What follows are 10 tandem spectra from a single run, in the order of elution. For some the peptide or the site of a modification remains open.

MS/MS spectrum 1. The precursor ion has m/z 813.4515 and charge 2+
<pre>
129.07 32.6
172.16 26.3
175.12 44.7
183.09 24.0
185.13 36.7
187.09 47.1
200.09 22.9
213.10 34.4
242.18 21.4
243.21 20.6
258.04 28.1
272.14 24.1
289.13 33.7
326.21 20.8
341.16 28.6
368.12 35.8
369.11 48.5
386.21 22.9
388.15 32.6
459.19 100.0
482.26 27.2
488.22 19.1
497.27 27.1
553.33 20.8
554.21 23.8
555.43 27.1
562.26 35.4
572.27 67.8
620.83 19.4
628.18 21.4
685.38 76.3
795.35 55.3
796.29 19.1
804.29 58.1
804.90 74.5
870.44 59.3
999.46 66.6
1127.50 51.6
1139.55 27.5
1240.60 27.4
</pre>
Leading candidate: QAGELQEK(+57.02)LIAVNR
Match confidence: fair
Peaks accounted for: 172.16 [a2]; 175.12 [y1]; 183.09 [b2-NH3]; 200.09 [b2]; 272.14 [y2-NH3]; 289.13 [y2]; 368.12 [b4-H2O]; 369.11 [b4-NH3]; 386.21 [b4]; 388.15 [y3]; 459.19 [y4]; 482.26 [b5-NH3]; 554.21 [y5-H2O]; 555.43 [y9-H2O^2]; 572.27 [y5]; 620.83 [y10^2]; 685.38 [y6]; 804.29 [p-H2O^2]; 870.44 [y7]; 999.46 [y8]; 1127.50 [y9]; 1139.55 [a10]; 1240.60 [y10]

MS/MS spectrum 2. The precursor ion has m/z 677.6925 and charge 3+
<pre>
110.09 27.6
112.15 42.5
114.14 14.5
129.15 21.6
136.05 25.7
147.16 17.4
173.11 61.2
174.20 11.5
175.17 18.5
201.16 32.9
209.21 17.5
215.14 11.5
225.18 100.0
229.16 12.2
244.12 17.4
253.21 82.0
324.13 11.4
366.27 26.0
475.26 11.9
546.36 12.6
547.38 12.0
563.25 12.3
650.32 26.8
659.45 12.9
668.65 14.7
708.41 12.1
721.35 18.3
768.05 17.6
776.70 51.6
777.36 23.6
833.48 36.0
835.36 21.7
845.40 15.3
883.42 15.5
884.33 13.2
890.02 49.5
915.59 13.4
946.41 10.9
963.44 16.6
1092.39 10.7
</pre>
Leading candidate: (+26.02)-ILILHADHEQNASTSTVR
Match confidence: fair
Peaks accounted for: 110.09 [H immonium]; 112.15 [a1]; 175.17 [y1]; 225.18 [a2]; 253.21 [b2]; 366.27 [b3]; 563.25 [y5]; 650.32 [y6]; 659.45 [a6]; 708.41 [y13^2]; 721.35 [y7]; 768.05 [y14-H2O^2]; 776.70 [y14^2]; 833.48 [y15^2]; 835.36 [y8]; 890.02 [y16^2]; 946.41 [y17^2 or y9-NH3]; 963.44 [y9]; 1092.39 [y10]

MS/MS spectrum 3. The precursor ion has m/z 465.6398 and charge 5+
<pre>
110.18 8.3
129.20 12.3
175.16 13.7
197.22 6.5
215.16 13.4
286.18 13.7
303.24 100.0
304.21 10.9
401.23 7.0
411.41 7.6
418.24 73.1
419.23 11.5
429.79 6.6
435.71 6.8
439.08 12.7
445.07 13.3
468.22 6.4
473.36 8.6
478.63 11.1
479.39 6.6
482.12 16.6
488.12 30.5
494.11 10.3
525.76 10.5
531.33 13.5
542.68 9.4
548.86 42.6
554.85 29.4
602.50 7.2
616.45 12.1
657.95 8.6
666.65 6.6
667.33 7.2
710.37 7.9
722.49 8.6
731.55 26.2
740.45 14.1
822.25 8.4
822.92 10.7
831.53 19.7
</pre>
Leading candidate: EIKDQFHVDHTELSLIDQR selected as M+1
Match confidence: good
Molecular formula: C101H159N29O34
Theoretical neutral mass: 2322.1604 Da
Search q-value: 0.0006
Peaks accounted for: 110.18 [H immonium]; 175.16 [y1]; 215.16 [a2]; 286.18 [y2-NH3]; 303.24 [y2]; 401.23 [y3-NH3]; 418.24 [y3]; 419.23 [y3 iso1]; 468.22 [b4-H2O]; 494.11 [b12^3]; 531.33 [y4]; 616.45 [b10-H2O^2]; 731.55 [y6 or b12-H2O^2]; 740.45 [b12^2]; 831.53 [b14-H2O^2]

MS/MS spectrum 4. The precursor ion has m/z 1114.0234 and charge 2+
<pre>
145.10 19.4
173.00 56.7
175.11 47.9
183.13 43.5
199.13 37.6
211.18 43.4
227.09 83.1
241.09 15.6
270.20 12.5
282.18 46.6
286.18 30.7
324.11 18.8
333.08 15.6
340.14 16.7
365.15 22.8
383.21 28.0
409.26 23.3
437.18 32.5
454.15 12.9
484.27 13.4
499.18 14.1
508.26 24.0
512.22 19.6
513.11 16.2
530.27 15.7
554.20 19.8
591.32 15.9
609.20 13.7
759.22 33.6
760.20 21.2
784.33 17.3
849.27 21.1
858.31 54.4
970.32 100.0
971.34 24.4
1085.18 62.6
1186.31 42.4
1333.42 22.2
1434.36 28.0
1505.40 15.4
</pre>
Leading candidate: TALPEPLATFTN(+0.98)GETEYTDR
Match confidence: firm
Molecular formula: C97H147N23O37
Theoretical neutral mass: 2226.0328 Da
Mass error: -0.3 ppm
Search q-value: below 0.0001
Peaks accounted for: 145.10 [a2]; 173.00 [b2]; 175.11 [y1]; 286.18 [b3]; 365.15 [b4-H2O]; 383.21 [b4]; 484.27 [a5]; 512.22 [b5]; 554.20 [y4]; 591.32 [b6-H2O]; 609.20 [b6]; 784.33 [y6]; 849.27 [y15-H2O^2]; 858.31 [y15^2]; 970.32 [y8]; 971.34 [y8 iso1]; 1085.18 [y9]; 1186.31 [y10]; 1333.42 [y11]; 1434.36 [y12]; 1505.40 [y13]

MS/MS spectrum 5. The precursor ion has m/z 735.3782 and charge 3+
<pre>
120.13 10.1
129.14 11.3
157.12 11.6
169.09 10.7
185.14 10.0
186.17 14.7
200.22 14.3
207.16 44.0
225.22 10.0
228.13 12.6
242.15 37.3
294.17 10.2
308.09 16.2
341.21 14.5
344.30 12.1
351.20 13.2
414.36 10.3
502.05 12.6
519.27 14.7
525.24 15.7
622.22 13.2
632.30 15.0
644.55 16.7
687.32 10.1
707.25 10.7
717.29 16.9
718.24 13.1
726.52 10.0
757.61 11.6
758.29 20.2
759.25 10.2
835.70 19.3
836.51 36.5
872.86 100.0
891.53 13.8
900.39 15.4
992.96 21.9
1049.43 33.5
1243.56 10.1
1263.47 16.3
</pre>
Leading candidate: LKPSGM(+15.99)EIRQMISRNAGPNS selected as M+2
Match confidence: speculative
Close rivals: LKPSGMEIRQM(+15.99)ISRNAGPNS selected as M+2 (speculative)
Positional isomers that this scan does not fully resolve.
Peaks accounted for under the best match: 225.22 [b2-NH3]; 242.15 [b2]; 525.24 [y14^3]; 622.22 [y17^3]; 644.55 [b11^2]; 1049.43 [b19^2]

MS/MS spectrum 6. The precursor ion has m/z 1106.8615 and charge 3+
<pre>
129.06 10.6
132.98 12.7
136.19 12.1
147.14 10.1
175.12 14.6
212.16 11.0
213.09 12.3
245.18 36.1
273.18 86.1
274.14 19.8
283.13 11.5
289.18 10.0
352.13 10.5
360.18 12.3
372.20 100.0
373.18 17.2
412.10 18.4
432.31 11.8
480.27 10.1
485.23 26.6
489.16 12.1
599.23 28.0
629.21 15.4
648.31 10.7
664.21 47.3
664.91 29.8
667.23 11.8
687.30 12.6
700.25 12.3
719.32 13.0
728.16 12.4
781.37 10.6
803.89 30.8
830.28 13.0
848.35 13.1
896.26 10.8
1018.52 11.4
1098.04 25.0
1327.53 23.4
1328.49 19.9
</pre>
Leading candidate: (+26.02)-VFVINPGTPNAEC(+57.02)GVSYC(+57.02)PPDAVEATDTALK
Match confidence: tentative
Peaks accounted for: 129.06 [y1-H2O]; 147.14 [y1]; 245.18 [a2]; 273.18 [b2]; 360.18 [y7^2]; 372.20 [b3]; 373.18 [b3 iso1]; 432.31 [y4]; 485.23 [b4]; 599.23 [b5]; 648.31 [y6]; 664.21 [y13^2]; 719.32 [y7]; 830.28 [y8-H2O]; 848.35 [y8]; 1018.52 [y10]; 1327.53 [y13]; 1328.49 [y13 iso1]

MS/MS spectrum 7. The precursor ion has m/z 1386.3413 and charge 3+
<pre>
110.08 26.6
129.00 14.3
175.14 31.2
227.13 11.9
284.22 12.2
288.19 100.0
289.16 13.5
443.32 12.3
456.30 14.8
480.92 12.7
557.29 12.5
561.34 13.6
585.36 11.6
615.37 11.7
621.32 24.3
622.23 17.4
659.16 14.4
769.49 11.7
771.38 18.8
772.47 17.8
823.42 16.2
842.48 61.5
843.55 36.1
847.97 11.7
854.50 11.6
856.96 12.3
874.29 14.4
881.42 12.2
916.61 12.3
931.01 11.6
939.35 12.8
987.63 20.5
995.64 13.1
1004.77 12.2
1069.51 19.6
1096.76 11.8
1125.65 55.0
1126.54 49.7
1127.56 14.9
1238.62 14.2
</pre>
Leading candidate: LRGEPSEGMLC(+57.02)SFSELGISDDHSGIIELPADAPLGTDIR selected as M+2
Match confidence: good
Molecular formula: C177H284N48O63S2
Theoretical neutral mass: 4153.9936 Da
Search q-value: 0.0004
Peaks accounted for: 110.08 [H immonium]; 175.14 [y1]; 288.19 [y2]; 456.30 [b4]; 561.34 [y5]; 769.49 [b7]; 771.38 [y7]; 842.48 [y8]; 843.55 [y8 iso1]; 995.64 [y19^2]; 1096.76 [y21^2]; 1125.65 [y11]; 1126.54 [y11 iso1]; 1238.62 [y12 or y24^2]

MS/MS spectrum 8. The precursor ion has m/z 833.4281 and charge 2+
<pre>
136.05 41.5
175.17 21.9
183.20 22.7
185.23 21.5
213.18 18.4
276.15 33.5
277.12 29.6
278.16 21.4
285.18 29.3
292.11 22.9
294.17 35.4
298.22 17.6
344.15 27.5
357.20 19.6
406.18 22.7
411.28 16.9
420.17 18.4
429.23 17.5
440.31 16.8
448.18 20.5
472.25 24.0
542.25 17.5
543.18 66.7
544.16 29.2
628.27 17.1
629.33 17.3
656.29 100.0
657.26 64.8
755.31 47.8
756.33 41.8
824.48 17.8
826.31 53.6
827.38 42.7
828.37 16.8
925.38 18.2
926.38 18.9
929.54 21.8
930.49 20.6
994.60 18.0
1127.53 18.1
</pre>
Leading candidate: (+26.02)-VSTDNIVAVGLNYQF
Match confidence: good
Theoretical neutral mass: 1664.8410 Da
Mass error: +0.4 ppm
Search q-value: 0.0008
Peaks accounted for: 136.05 [Y immonium]; 213.18 [b2]; 276.15 [y2-H2O]; 294.17 [y2]; 411.28 [b4-H2O]; 429.23 [b4]; 543.18 [b5]; 544.16 [b5 iso1]; 628.27 [a6]; 656.29 [b6]; 755.31 [b7]; 824.48 [p-H2O^2]; 826.31 [b8]; 925.38 [b9]

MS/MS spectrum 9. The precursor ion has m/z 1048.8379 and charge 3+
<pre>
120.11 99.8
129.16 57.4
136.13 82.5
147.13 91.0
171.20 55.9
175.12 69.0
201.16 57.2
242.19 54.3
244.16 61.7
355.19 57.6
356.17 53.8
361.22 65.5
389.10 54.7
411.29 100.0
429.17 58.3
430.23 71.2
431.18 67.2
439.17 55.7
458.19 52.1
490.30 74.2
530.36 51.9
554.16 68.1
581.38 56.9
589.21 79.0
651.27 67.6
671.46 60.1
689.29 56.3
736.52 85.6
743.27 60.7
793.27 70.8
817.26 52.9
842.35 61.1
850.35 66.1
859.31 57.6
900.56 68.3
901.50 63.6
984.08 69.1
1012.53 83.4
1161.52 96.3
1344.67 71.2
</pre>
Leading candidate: not identified

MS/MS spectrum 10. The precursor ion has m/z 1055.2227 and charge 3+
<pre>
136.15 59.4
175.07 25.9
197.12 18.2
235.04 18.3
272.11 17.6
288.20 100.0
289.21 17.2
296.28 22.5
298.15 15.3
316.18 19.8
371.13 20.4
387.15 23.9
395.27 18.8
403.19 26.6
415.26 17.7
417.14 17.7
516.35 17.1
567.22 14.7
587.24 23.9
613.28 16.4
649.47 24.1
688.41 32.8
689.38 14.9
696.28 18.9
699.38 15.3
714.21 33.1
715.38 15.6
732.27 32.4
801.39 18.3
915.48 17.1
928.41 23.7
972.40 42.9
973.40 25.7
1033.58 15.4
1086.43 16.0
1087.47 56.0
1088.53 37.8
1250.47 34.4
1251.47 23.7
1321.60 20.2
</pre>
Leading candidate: LSDVDTTPVVVNGVVYALAYN(+0.98)GNLTALDLR
Match confidence: tentative
Peaks accounted for: 136.15 [Y immonium]; 175.07 [y1]; 288.20 [y2]; 298.15 [b3-H2O]; 316.18 [b3]; 387.15 [a4]; 403.19 [y3]; 415.26 [b4 or b8^2]; 516.35 [y4]; 587.24 [y5]; 613.28 [b6-H2O]; 649.47 [b13^2]; 688.41 [y6]; 689.38 [y6 iso1]; 714.21 [b7-H2O]; 715.38 [b7-H2O iso1]; 732.27 [b7]; 801.39 [y7]; 915.48 [y8]; 928.41 [b9]; 972.40 [y9]; 973.40 [y9 iso1]; 1087.47 [y10]; 1088.53 [y10 iso1]; 1250.47 [y11]; 1251.47 [y11 iso1]; 1321.60 [y12]

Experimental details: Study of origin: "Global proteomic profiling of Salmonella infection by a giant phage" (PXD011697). The sample derives from Salmonella phage SPN3US. Recorded for this sample: material: cells; medium: M9CA medium with glucose. The proteins had been digested by trypsin. Data were collected on Orbitrap Fusion Lumos. The fragment scans are low resolution (about ±0.5 m/z).